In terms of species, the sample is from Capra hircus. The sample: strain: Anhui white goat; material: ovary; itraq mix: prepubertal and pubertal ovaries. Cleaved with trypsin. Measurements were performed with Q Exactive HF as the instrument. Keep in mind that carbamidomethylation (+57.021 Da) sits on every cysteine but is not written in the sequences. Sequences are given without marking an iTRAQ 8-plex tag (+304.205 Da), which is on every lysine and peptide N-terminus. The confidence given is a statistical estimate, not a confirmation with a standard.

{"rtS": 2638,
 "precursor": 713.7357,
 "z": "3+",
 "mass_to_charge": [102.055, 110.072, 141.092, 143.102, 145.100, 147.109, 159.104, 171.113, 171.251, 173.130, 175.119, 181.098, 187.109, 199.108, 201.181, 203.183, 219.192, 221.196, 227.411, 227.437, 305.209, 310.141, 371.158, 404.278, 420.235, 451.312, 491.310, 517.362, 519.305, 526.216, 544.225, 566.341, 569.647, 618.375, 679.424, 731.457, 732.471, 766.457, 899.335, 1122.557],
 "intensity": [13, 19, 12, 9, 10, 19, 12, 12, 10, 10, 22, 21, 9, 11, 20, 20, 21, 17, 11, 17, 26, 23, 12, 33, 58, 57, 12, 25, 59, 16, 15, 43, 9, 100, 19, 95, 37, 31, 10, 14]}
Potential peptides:
1) DVVLPTETDVSLDK (prob. 99%)
PTMs: only the fixed ones
Elemental formula: C80[13C]14H159N21[15N]2O32
Calculated mass: 2138.1932 Da
Error: -3.7 ppm
Cleavages seen: 8 of 13
Precursor neutral mass: 2138.185 Da
Residues the ladder does not order: P5-V10
Annotated peaks:
102.055	Imm-E
171.113	int. PT-28
181.098	int. PT-18
187.109	int. VS
199.108	int. PT
305.209	tag ion
420.235	b1
451.312	y1
491.310	a2
519.305	b2
544.225	int. PTETD
566.341	y2
618.375	b3
679.424	y3
731.457	b4
766.457	y4